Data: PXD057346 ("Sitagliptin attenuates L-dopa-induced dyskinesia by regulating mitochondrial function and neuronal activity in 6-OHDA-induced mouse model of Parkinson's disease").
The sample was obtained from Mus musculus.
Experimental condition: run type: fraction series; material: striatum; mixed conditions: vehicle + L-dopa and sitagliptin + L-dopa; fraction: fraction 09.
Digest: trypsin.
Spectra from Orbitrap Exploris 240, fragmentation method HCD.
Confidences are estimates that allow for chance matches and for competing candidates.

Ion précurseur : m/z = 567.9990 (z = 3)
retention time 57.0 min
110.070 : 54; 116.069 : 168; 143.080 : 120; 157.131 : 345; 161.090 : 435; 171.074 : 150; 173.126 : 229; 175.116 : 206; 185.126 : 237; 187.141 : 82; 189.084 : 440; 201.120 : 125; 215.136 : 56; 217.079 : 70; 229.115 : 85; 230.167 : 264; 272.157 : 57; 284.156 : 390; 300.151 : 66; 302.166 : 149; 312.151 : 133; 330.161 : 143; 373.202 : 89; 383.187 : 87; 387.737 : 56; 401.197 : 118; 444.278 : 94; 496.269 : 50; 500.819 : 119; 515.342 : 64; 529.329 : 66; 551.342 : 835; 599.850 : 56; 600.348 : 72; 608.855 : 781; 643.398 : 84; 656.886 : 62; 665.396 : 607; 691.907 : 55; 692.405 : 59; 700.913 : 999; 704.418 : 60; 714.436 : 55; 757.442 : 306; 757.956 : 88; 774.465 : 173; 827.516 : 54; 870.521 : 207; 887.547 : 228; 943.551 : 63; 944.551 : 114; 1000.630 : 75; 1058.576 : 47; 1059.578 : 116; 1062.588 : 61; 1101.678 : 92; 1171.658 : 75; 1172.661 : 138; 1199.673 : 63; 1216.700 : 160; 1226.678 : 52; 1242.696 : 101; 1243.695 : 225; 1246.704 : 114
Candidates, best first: {"TSIAIDTIINQK[+229.1629]R": "99%"}
Modified residues: a TMT 6/10/11-plex tag on K12
Chemical formula: C71[13C]4H133N20[15N]O23
Calculated mass: 1700.9988 Da
Precursor error: -13.9 ppm
Share of listed intensity explained: 83%
Backbone bonds with an ion: 9 of 12
Peak assignments:
110.070 : 54 (?); 116.069 : 168 (?); 143.080 : 120 (?); 157.131 : 345 (internal IA-CO); 161.090 : 435 (a2); 171.074 : 150 (b2-H2O); 173.126 : 229 (internal SI-CO); 175.116 : 206 (y1); 185.126 : 237 (internal IA); 187.141 : 82 (internal TI-CO); 189.084 : 440 (b2); 201.120 : 125 (internal SI); 215.136 : 56 (internal TI); 217.079 : 70 (internal DT); 229.115 : 85 (internal ID); 230.167 : 264 (whole tag); 272.157 : 57 (internal SIA); 284.156 : 390 (b3-H2O); 300.151 : 66 (internal AID); 302.166 : 149 (b3); 312.151 : 133 (internal IDT-H2O); 330.161 : 143 (internal IDT); 373.202 : 89 (b4); 383.187 : 87 (?); 387.737 : 56 (y4^2+); 401.197 : 118 (internal AIDT); 444.278 : 94 (y5^2+); 496.269 : 50 (?); 500.819 : 119 (y6^2+); 515.342 : 64 (y2-NH3); 529.329 : 66 (?); 551.342 : 835 (y7^2+); 599.850 : 56 (y8-H2O^2+); 600.348 : 72 (y8-H2O^2+ iso1); 608.855 : 781 (y8^2+); 643.398 : 84 (y3-NH3); 656.886 : 62 (y9-NH3^2+); 665.396 : 607 (y9^2+); 691.907 : 55 (y10-H2O^2+); 692.405 : 59 (y10-NH3^2+); 700.913 : 999 (y10^2+); 704.418 : 60 (?); 714.436 : 55 (?); 757.442 : 306 (y4-NH3); 757.956 : 88 (?); 774.465 : 173 (y4); 827.516 : 54 (?); 870.521 : 207 (y5-NH3); 887.547 : 228 (y5); 943.551 : 63 (?); 944.551 : 114 (?); 1000.630 : 75 (y6); 1058.576 : 47 (?); 1059.578 : 116 (?); 1062.588 : 61 (?); 1101.678 : 92 (y7); 1171.658 : 75 (?); 1172.661 : 138 (?); 1199.673 : 63 (y8-NH3); 1216.700 : 160 (y8); 1226.678 : 52 (?); 1242.696 : 101 (?); 1243.695 : 225 (?); 1246.704 : 114 (?)